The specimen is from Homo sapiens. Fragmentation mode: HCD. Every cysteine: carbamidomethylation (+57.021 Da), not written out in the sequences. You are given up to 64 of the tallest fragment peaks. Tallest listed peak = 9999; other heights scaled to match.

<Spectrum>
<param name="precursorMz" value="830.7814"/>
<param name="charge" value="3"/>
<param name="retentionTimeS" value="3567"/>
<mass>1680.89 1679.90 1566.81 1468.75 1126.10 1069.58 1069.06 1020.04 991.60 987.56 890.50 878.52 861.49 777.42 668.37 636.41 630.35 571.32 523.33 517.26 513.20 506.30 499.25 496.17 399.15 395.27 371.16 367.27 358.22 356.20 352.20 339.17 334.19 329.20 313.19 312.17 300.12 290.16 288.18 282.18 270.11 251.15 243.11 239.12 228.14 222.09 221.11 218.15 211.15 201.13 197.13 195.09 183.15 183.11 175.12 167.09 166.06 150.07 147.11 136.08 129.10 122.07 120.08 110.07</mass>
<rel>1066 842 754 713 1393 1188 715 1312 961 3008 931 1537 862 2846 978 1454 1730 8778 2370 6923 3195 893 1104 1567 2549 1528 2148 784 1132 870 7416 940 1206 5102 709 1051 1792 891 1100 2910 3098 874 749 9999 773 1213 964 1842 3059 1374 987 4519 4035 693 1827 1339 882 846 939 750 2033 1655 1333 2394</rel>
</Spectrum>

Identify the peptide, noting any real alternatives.
PIAIQLNQIPGDENPIFLPSDAK
Probability: 99%

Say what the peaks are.
y1 +K 147.11, y2 +A 218.15, y3^2+ +D 167.09, y5 +PS 517.26, y6 +L 630.35, y7 +F 777.42, y8 +I 890.50, y9 +P 987.56, b2 +PI 211.15, b3 +A 282.18, b4 +I 395.27, b5 +Q 523.33, b6 +L 636.41, b8 +NQ 878.52, b9 +I 991.60, y1-18 129.10, y2-17 201.13, y5-18 499.25, b5-17 506.30, b8-17 861.49, a2 183.15, a4 367.27, int. PGD 270.11, int. PSD 300.12, int. AIQ 313.19, int. QLN 356.20, int. PIF 358.22, int. PSDA 371.16, int. PGDE 399.15, int. PGDEN 513.20, immonium F 120.08

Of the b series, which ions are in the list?
b2, b3, b4, b5, b6, b8 and b9.

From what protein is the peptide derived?
Polyunsaturated fatty acid 5-lipoxygenase (ALOX5, P09917), residues 323 to 345.

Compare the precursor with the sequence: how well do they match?
Since the calculated m/z is 830.7795, the error works out to +2.3 ppm.

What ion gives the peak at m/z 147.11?
The ion observed at m/z 147.11 is y1. It represents the last residue (K), charge 1+.